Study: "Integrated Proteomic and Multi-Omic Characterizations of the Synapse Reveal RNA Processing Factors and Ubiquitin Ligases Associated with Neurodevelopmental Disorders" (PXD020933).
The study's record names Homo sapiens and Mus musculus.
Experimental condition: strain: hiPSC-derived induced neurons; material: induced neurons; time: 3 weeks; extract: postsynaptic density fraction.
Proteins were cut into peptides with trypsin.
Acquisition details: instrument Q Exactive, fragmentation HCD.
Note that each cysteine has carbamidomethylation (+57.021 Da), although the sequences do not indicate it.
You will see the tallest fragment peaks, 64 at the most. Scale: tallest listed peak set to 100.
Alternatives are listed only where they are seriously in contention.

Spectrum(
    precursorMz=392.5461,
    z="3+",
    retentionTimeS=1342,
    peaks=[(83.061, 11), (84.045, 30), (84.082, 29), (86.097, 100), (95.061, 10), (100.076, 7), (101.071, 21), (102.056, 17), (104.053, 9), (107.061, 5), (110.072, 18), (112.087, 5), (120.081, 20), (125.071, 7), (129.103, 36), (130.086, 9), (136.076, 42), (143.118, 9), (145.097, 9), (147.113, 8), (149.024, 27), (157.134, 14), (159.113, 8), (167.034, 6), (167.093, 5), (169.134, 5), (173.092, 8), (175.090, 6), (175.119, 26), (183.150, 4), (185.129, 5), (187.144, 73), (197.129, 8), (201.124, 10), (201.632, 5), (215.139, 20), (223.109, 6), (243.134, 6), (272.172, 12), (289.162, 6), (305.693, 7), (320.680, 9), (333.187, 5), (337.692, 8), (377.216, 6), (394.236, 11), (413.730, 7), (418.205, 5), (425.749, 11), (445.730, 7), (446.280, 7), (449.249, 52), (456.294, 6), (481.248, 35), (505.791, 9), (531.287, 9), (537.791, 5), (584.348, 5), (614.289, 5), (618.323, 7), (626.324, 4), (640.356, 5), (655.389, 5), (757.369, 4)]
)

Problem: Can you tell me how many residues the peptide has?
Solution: 10 amino acid residues.

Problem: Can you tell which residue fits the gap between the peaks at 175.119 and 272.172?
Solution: With a residue mass of 97.053, proline (P) matches the gap of 97.053.

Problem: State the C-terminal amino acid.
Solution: That is arginine (R).

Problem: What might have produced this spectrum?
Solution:
1. TLATDVM(+15.99)RPR (prob. 99%)

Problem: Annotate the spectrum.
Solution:
* 86.10 = Imm-L/I
* 104.05 = Imm-M
* 112.09 = Imm-R-NH3
* 175.12 = y1
* 187.14 = a2
* 197.13 = b2-H2O
* 215.14 = b2
* 272.17 = y2
* 305.69 = y5-CH4SO++
* 337.69 = y5++
* 413.73 = y7-CH4SO++
* 445.73 = y7++
* 449.25 = y8-CH4SO++
* 481.25 = y8++
* 505.79 = y9-CH4SO++
* 537.79 = y9++